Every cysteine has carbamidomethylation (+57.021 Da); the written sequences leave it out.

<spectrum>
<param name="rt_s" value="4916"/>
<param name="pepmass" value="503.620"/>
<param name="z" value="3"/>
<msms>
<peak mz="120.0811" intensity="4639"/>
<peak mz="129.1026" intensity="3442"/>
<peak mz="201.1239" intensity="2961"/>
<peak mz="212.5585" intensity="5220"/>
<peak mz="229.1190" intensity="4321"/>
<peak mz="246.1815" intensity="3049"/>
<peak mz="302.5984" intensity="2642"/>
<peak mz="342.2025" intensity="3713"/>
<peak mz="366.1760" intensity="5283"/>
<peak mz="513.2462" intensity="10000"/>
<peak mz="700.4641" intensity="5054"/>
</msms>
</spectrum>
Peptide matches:
- VEHFPAQDLLIVK (strong, 90%)
Modifications: none; Calculated monoisotopic mass: 1507.8399 Da; From protein: Ribosome maturation factor RimM (rimM, A0ACD4B1K8); Residues whose order the peaks leave open: V1-E2, P5-Q7, D8-I11, V12-K13
Annotation: 246.1815 y2; 700.4641 y6; 229.1190 b2; 366.1760 b3; 513.2462 b4; 129.1026 y1-H2O; 201.1239 a2; 342.2025 internal DLL; 120.0811 imm(F)

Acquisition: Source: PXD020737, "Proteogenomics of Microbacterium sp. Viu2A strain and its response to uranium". Sample organism: Microbacterium sp. Proteins were subjected to digestion with trypsin. Source instrument: Q Exactive HF.